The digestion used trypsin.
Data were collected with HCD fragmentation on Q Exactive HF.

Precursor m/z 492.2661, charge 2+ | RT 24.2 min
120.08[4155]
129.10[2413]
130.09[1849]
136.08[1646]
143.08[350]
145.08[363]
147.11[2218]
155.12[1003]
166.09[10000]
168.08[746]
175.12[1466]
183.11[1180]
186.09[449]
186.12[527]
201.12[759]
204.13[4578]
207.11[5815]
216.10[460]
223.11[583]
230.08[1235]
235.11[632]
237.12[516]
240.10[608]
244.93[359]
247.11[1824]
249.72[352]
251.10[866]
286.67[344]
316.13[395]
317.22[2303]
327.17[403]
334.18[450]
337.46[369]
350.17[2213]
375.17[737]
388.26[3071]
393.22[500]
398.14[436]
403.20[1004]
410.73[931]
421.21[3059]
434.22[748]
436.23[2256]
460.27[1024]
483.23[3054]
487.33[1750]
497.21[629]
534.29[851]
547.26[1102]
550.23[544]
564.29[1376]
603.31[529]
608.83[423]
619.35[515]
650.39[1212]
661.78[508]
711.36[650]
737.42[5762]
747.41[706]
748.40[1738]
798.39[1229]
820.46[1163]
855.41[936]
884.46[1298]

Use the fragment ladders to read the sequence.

At charge 2+, a precursor m/z of 492.2661 gives a neutral mass of 982.518 Da.

y ladder (C-terminus first), start = water + proton (19.018):
y1 147.11: +128.09 = K
y2 204.13: +57.02 = G
y3 317.22: +113.09 = L/I
y4 388.26: +71.04 = A
y5 487.33: +99.07 = V
y6 650.39: +163.06 = Y
y7 737.42: +87.03 = S
y8 884.46: +147.04 = M(+15.99)
From the last y ion to the intact peptide (MH+): 99.06 = V

Reading from the N-terminal end, the b series starts at a proton (1.007):
b2 247.11: +246.10 = maybe M(+15.99) + V; order not shown
b4 497.21: +250.10 = maybe S + Y; order not shown

Matched peptide: VM(+15.99)SYVAIGK. Calculated mass: 982.516 Da. The mass differences alone cannot distinguish L from I.

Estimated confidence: 0.99
Explained peaks: 129.10 = y1-H2O; 130.09 = y1-NH3; 136.08 = imm(Y); 147.11 = y1; 183.11 = b2-CH4SO; 186.12 = y2-H2O; 204.13 = y2; 247.11 = b2; 316.13 = b3-H2O; 317.22 = y3; 334.18 = int YVA; 350.17 = int SYV; 388.26 = y4; 398.14 = int M(+15.99)SY; 421.21 = int SYVA; 434.22 = y8-NH3 2+; 460.27 = precursor-CH4SO 2+; 487.33 = y5; 497.21 = b4; 650.39 = y6; 737.42 = y7; 820.46 = y8-CH4SO; 884.46 = y8